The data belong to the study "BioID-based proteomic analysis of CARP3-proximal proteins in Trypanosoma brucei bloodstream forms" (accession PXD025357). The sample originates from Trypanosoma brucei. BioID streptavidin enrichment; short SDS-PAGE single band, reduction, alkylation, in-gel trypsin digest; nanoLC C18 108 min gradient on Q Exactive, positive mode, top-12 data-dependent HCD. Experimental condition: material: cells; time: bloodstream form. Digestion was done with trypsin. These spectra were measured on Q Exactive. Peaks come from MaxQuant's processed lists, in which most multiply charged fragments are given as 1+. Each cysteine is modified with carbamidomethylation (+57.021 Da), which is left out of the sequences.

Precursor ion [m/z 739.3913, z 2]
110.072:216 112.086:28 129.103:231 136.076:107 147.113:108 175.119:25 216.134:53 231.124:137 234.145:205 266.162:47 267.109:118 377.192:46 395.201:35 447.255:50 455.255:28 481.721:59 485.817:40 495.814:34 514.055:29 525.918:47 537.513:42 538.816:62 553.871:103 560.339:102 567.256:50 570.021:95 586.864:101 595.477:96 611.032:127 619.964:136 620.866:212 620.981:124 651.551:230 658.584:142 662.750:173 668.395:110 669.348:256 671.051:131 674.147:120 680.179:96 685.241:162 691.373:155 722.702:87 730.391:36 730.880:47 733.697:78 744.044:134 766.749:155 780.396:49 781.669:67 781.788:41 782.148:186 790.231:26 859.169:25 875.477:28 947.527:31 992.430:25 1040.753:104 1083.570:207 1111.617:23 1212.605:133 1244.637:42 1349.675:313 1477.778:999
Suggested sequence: KHEHASLDLGGVSK (0.99)
Modified residues: none | Elemental formula: C63H104N20O21 | Calculated mass: 1476.7685 Da | Share of listed intensity explained: 40% | Bonds covered: 8 of 13 | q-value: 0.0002 | Species: Trypanosoma brucei | Precursor neutral mass: 1476.768 Da | Residues whose order the peaks leave open: H4-A5, S6-D8, G10-V12
Fragment annotation:
y1	147.113
y2	234.145
y5	447.255
y6	560.339
y9	875.477
y11	1083.570
y12	1212.605
y13	1349.675
b2	266.162
b3	395.201
b12	1244.637
y1-18	129.103
y2-18	216.134
b3-18	377.192
precursor-18(2+)	730.391
precursor-17(2+)	730.880
precursor	1477.778
imm H	110.072